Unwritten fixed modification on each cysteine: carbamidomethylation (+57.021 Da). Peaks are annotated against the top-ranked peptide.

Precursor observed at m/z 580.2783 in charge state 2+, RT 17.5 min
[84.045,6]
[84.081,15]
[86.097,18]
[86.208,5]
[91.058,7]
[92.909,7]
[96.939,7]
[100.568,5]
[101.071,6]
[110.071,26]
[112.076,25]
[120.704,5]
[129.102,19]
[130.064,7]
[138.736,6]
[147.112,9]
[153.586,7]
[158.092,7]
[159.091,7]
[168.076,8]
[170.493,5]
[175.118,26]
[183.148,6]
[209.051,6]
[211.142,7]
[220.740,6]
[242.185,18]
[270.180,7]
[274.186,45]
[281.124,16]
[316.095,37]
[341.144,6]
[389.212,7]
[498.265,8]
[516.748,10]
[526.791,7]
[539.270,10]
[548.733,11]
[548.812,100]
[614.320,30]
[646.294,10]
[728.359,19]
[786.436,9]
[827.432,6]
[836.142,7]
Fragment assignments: {"175.118": "y1+ +R", "274.186": "y2+ +V", "389.212": "y3+ +D", "614.320": "y5+ +PQ", "728.359": "y6+ +N", "827.432": "y7+ +V", "168.076": "b2-H2O+", "316.095": "b3-NH3+", "101.071": "a1+", "158.092": "a2+", "341.144": "int(PQD)", "84.045": "Q-NH3 immonium"}
ID: QGM(ox)VNPQDVR
Confidence: almost certain
Mods: oxidation on M3 | Formula: C46H78N16O17S | Calculated mass: 1158.5452 Da | Error: -2.7 ppm | Cleavages seen: 6 of 9 | Source protein: Cysteine desulfurase IscS (iscS, A0A0K2GIC1) | Protein positions: 128-137 | Order taken from the database: Q1-M3, P6-Q7

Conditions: The origin of the sample is Nitrospira moscoviensis. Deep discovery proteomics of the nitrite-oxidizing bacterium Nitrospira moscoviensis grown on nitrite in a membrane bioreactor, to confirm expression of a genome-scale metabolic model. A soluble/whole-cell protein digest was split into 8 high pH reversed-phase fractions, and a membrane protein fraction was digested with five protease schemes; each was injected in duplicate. Experimental condition: run type: fraction series; strain: M-1; genome: NZ_CP011801.1; material: cells; medium: NOB mineral salts medium with nitrite; setting: membrane bioreactor, steady state; extract: soluble protein fraction, high pH reversed-phase fractionated; fraction: high pH fraction 3. Digestion enzyme: trypsin. MS instrument: Q Exactive.